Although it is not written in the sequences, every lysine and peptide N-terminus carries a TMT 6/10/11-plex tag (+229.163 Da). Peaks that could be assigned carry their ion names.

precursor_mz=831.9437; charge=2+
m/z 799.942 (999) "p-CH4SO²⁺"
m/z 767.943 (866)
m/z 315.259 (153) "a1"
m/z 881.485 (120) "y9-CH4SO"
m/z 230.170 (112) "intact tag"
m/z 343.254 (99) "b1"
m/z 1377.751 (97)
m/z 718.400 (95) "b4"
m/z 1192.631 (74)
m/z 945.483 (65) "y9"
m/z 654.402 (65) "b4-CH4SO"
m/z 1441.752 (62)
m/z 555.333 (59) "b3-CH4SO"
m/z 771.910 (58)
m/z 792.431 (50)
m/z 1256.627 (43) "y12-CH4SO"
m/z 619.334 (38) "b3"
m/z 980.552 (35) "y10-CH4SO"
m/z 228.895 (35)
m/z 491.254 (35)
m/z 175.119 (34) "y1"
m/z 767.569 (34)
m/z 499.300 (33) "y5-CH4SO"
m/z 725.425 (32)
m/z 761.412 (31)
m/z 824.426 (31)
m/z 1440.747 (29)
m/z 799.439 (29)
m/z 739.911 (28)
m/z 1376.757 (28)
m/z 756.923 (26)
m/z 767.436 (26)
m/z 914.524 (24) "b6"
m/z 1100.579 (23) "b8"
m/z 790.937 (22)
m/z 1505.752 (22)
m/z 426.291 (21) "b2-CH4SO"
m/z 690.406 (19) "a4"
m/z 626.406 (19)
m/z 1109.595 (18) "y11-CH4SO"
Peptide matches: {"IM[+15.9949]EVPVGEAM[+15.9949]IGR": 0.90}
Modified residues: oxidation on M2 and oxidation on M10
Molecular formula: C68[13C]4H124N17[15N]O22S2
Theoretical neutral mass: 1661.8684 Da
Precursor mass error: +2.7 ppm
Matched intensity: 56%
Bond coverage: 6 of 12
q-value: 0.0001
Organism: Lacticaseibacillus rhamnosus
Stretches of unproven order: M2-E3, P5-V6, G7-E8, A9-G12

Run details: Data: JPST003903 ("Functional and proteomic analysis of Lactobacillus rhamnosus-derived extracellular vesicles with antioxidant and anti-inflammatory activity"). Taxon: Lacticaseibacillus rhamnosus. Conditions of this sample: strain: BS-Pro-8 (KCTC 15876BP); material: bacterial vesicles (extracellular vesicles and cell-derived vesicles, pooled); method: TMT 6-plex, nano-LC C18, Orbitrap Exploris 480; tmt channels: extracellular vesicles and cell-derived vesicles. The protease here was trypsin. The spectra were recorded with HCD fragmentation.